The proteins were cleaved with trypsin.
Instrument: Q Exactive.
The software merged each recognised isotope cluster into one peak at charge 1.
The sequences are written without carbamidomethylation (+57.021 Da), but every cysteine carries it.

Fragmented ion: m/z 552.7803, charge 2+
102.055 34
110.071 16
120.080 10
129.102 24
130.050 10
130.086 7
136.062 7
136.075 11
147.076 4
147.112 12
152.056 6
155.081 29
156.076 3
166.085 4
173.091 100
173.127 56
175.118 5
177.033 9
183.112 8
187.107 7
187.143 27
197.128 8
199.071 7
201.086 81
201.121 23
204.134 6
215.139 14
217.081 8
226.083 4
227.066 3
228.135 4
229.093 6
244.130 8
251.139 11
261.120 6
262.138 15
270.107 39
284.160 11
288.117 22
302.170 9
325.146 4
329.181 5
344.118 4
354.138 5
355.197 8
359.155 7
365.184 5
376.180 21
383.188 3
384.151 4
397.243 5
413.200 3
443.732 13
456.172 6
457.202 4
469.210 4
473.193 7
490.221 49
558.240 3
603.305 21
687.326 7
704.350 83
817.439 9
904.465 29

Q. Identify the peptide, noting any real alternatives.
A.
#1 AESITINNDK [99%]

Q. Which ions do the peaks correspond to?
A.
immonium E	102.055
y1-H2O	129.102
y1-NH3	130.086
y1	147.112
a2	173.091
SI-CO internal	173.127
SI-H2O internal	183.112
IT-CO internal	187.143
IT-H2O internal	197.128
ES-H2O internal	199.071
b2	201.086
SI internal	201.121
IT internal	215.139
ES internal	217.081
IN internal	228.135
NN internal	229.093
y2-H2O	244.130
y2	262.138
b3-H2O	270.107
SIT-H2O internal	284.160
b3	288.117
SIT internal	302.170
TIN internal	329.181
NND internal	344.118
y3-NH3	359.155
y3	376.180
b4-H2O	383.188
y8-H2O(2+)	443.732
INND internal	457.202
y4-NH3	473.193
y4	490.221
y5	603.305
y6-NH3	687.326
y6	704.350
y7	817.439
y8	904.465

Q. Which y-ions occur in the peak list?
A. y1, y2, y3, y4, y5, y6, y7 and y8.